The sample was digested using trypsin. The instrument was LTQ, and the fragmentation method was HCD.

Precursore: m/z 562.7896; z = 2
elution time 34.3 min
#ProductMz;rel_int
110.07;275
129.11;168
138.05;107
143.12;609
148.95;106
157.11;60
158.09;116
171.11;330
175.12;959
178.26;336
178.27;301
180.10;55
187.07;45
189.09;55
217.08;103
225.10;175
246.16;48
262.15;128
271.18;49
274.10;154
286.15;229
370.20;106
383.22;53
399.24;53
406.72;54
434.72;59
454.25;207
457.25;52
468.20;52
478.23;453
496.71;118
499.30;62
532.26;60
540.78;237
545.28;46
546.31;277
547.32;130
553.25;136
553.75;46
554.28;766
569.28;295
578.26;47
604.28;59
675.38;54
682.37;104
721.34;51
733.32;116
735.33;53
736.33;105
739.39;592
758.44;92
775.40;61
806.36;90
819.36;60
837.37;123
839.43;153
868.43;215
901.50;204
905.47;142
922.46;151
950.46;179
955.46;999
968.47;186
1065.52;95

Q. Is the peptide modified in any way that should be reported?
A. No, none to report.

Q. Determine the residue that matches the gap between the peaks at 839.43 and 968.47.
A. The gap equals 129.04 and corresponds to glutamate (E), which has a residue mass of 129.04.

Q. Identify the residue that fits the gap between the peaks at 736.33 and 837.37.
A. Subtraction gives 101.04, which matches the residue mass of threonine (T) (101.05).

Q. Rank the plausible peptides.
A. REYEGTTLR
Assignment confidence: 0.99

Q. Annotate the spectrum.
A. y1 +R (175.12), y5 (547.32), y7 +YE (839.43), y8 +E (968.47), b2 +RE (286.15), b4 +YE (578.26), b6 +GT (736.33), b7 +T (837.37), b8 +L (950.46), y1-H2O (157.11), y1-NH3 (158.09), y2-NH3 (271.18), b7-H2O (819.36), a8 (922.46), precursor-NH3²⁺ (554.28)